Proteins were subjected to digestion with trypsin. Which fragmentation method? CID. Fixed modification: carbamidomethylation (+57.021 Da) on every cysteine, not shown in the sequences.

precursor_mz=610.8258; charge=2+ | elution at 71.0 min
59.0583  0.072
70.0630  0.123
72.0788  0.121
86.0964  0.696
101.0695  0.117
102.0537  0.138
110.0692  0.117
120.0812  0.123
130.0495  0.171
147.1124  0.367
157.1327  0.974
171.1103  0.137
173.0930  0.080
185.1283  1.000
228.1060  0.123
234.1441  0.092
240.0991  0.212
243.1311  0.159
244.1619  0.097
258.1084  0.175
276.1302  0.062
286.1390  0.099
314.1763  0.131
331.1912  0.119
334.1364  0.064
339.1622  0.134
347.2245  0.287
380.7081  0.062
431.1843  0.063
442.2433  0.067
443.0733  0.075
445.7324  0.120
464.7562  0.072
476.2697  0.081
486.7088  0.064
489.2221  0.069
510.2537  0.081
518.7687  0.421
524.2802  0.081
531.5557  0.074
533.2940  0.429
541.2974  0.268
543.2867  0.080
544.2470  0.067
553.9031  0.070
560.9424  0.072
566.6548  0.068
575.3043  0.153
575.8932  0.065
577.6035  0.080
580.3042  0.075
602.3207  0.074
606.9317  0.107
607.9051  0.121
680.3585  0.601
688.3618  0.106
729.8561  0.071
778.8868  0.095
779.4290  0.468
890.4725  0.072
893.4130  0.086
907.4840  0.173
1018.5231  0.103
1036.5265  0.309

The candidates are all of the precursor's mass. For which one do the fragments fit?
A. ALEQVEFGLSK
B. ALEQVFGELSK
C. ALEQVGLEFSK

Which one? B, ALEQVFGELSK.

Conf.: 90%
Peak labels:
b2	185.1283
a2	157.1327
immonium L/I	86.0964
y6	680.3585
y7	779.4290
y5	533.2940
y9++	518.7687
y1	147.1124
y9	1036.5265
y3	347.2245
b5	541.2974
internal EQ-H2O	240.0991
internal EQ	258.1084
y8	907.4840
internal LE	243.1311
y10++	575.3043
immonium E	102.0537
immonium F	120.0812
immonium V	72.0788
y8-NH3++	445.7324
immonium Q	101.0695
b6	688.3618
y9-H2O	1018.5231
y2	234.1441
y9-NH3++	510.2537
y4	476.2697
parent-NH3++	602.3207
internal FGE	334.1364